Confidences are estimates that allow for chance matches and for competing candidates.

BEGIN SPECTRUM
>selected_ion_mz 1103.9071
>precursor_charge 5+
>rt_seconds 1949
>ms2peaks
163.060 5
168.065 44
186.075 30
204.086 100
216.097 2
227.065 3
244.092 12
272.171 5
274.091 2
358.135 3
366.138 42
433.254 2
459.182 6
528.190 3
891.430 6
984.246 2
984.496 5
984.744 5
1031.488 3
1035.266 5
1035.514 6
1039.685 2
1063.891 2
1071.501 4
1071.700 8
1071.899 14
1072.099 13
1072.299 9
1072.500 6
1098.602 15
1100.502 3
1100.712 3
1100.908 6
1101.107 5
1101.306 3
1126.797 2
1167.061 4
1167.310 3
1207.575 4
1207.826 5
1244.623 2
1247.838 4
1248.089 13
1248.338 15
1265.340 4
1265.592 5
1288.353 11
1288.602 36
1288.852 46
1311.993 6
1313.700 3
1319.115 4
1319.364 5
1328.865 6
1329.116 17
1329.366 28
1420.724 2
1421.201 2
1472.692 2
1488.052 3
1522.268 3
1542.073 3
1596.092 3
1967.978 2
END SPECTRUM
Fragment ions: -
Peptide call: none found
Measured neutral mass: 5514.499 Da

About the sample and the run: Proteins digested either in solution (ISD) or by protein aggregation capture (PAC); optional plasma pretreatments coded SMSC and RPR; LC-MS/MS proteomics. Proteolysis was carried out with trypsin. Fragmented using HCD.